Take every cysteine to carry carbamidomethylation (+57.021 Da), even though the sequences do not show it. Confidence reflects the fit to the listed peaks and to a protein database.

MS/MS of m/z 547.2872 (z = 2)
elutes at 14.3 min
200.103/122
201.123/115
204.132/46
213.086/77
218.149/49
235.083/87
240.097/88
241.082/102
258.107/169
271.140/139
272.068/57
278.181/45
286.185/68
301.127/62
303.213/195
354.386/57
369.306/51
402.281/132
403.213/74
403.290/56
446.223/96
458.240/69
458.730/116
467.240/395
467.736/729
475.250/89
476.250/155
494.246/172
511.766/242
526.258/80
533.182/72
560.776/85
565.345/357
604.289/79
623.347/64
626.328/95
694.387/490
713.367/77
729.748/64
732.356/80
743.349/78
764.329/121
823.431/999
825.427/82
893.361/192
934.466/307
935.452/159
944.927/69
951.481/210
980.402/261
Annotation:
- y2 +KR, 303.213
- y3 +V, 402.281
- y4 +Y, 565.345
- y5 +E, 694.387
- y6 +E, 823.431
- y7 +Q, 951.481
- y7^2+, 476.250
- y8^2+ +A, 511.766
- b3 +AAQ, 271.140
- y2-NH3, 286.185
- y6-H2O^2+, 403.213
- y7-NH3, 934.466
- y7-H2O^2+, 467.240
- y7-NH3^2+, 467.736
- int. AQ, 200.103
- int. QE-H2O, 240.097
- int. QE, 258.107
Shortlist:
1. AAQEEYVKR - secure, 99%
Theoretical neutral mass: 1092.5564 Da
Error: +3.2 ppm
Bond coverage: 7 of 8
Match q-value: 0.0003
Precursor neutral mass: 1092.560 Da
Order not fixed by the main ion series: K8-R9

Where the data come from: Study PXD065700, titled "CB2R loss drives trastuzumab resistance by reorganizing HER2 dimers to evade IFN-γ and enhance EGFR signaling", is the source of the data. Species sampled: Homo sapiens. Proteins were cut into peptides with trypsin. Spectra were acquired by HCD fragmentation; the instrument was Q Exactive.